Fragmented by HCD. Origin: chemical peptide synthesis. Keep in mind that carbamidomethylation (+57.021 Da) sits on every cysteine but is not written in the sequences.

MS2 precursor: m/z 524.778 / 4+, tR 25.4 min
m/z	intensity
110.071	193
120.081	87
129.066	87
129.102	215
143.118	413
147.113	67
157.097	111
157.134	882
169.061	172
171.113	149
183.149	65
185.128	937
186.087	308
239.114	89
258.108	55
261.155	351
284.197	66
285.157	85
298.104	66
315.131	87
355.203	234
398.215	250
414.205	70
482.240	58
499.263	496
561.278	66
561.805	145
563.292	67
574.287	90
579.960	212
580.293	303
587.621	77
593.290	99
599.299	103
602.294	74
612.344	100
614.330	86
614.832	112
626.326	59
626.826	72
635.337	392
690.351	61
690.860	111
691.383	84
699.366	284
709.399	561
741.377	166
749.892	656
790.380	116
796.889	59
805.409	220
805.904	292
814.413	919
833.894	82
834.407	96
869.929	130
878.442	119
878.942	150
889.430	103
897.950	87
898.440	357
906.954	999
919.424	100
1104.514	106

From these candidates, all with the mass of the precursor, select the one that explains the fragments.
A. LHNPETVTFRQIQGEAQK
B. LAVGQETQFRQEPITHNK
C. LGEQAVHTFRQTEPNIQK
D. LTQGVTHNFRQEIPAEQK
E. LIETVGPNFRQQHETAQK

B. Count of matched b and y ions: 1 for A, 16 for B, 3 for C, 1 for D and 2 for E.

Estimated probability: 99%
Assigned peaks: [(110.07, "Imm-H"), (120.08, "Imm-F"), (129.10, "y(1)-H2O"), (143.12, "internal AV-CO"), (147.11, "y(1)"), (157.10, "internal VG"), (157.13, "a(2)"), (171.11, "internal AV"), (185.13, "b(2)"), (186.09, "internal GQ"), (239.11, "internal TH"), (258.11, "internal QE"), (261.16, "y(2)"), (284.20, "b(3)"), (285.16, "internal VGQ"), (315.13, "internal GQE"), (355.20, "y(6)^2+"), (398.22, "y(3)"), (482.24, "y(4)-NH3"), (499.26, "y(4)"), (561.28, "internal FRQE"), (561.81, "y(9)^2+"), (563.29, "internal PITHN"), (612.34, "y(5)"), (626.83, "y(10)-NH3^2+"), (635.34, "y(10)^2+"), (690.86, "y(11)-NH3^2+"), (691.38, "y(6)-H2O"), (699.37, "b(7)"), (709.40, "y(6)"), (741.38, "y(12)-NH3^2+"), (749.89, "y(12)^2+"), (805.41, "y(13)-H2O^2+"), (805.90, "y(13)-NH3^2+"), (814.41, "y(13)^2+"), (869.93, "y(14)-NH3^2+"), (878.44, "y(14)^2+"), (878.94, "y(14)^2+ isotope"), (897.95, "y(15)-H2O^2+"), (898.44, "y(15)-NH3^2+"), (906.95, "y(15)^2+")]